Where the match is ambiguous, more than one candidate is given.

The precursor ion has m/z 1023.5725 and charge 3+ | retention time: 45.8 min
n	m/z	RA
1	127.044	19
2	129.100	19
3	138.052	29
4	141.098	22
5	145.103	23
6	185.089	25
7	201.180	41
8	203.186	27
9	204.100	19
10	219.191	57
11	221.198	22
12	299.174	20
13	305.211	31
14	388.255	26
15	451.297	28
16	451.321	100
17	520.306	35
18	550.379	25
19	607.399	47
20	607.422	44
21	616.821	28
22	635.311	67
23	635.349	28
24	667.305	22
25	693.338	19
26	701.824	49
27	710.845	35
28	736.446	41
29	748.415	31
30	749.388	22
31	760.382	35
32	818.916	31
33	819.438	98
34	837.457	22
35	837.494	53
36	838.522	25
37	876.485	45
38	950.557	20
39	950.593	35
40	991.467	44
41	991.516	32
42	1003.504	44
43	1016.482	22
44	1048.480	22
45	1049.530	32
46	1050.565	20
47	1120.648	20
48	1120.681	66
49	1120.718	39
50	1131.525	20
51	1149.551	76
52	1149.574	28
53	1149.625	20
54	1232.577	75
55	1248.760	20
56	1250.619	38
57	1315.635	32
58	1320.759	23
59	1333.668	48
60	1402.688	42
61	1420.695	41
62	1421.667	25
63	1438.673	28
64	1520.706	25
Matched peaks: {"internal QGL": 299.174, "cleaved tag": 305.211, "y1+": 451.321, "b2+": 520.306, "y2+": 550.379, "y3+": 607.399, "y4+": 736.446, "b4+": 748.415, "b5+": 819.438, "y5+": 837.494, "b6+": 876.485, "y6+": 950.593, "b7+": 991.516, "y8+": 1120.681, "b9+": 1149.574, "y9+": 1248.760, "b10+": 1250.619, "b11-H2O+": 1333.668, "b12-H2O+": 1420.695, "b12-NH3+": 1421.667, "b12+": 1438.673}
Shortlist: {"(itraq8)-TNDLAGDGTTTSVVLAQGLITEGVK(itraq8)": "very strong"}
Mods: an iTRAQ 8-plex tag on the N-terminus and an iTRAQ 8-plex tag on K25
Monoisotopic mass: 3067.6862 Da
Precursor mass error: +3.1 ppm
Precursor neutral mass: 3067.696 Da
Stretches of unproven order: T1-N2, D3-L4, G8-T9, T11-S12, V13-A16, G18-L19

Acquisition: Source organism: Arachis hypogaea. The proteins were cleaved with trypsin. The peptides were measured on TripleTOF 5600.